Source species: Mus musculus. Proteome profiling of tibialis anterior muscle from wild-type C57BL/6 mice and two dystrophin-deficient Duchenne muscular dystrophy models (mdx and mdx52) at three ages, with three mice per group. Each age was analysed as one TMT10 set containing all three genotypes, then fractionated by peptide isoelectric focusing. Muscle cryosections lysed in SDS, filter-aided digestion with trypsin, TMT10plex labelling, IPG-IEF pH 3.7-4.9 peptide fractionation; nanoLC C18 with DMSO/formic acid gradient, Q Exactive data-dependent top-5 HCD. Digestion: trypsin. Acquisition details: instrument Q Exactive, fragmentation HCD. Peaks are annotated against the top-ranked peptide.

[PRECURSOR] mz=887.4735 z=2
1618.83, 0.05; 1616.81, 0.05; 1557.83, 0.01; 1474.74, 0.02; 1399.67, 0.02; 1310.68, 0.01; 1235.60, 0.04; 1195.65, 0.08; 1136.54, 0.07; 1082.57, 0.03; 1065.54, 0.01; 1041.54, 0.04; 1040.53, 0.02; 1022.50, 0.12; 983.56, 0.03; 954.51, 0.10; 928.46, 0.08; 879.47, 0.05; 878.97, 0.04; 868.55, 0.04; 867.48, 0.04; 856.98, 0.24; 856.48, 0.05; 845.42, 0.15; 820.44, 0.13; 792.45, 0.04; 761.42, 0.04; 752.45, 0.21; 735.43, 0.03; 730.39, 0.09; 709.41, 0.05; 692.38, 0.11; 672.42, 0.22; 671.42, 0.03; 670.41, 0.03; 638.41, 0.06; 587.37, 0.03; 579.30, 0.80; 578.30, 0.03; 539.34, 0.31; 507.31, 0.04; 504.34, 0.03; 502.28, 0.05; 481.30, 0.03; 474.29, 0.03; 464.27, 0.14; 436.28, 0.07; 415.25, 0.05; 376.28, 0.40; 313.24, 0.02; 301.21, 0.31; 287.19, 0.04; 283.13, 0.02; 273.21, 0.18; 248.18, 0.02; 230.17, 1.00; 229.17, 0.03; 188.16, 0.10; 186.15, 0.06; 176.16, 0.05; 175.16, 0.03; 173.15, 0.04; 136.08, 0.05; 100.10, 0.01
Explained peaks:
376.28	y(1)+ +K[TMT6plex]
539.34	y(2)+ +Y
638.41	y(3)+ +V
752.45	y(4)+ +N
867.48	y(5)+ +D
954.51	y(6)+ +S
1082.57	y(7)+ +Q
1195.65	y(8)+ +L
1310.68	y(9)+ +D
301.21	b(1)+ +[TMT6plex]-A
464.27	b(2)+ +Y
579.30	b(3)+ +D
692.38	b(4)+ +L
820.44	b(5)+ +Q
1022.50	b(7)+ +SD
1136.54	b(8)+ +N
1235.60	b(9)+ +V
735.43	y(4)-NH3+
1065.54	y(7)-NH3+
273.21	a(1)+
436.28	a(2)+
792.45	a(5)+
878.97	prec-NH3++
136.08	imm. Y
230.17	tag ion
879.47	prec-NH3++ isotope
Peptide call: [TMT6plex]-AYDLQSDNVYK[TMT6plex]
Confidence: near certain
Modified residues: a TMT 6/10/11-plex tag on the N-terminus and a TMT 6/10/11-plex tag on K11 | Elemental formula: C74[13C]8H126N16[15N]2O25 | Error: -1.5 ppm | Bond coverage: 10 of 10 | Taxon: Mus musculus | Termini: one end was not made by the enzyme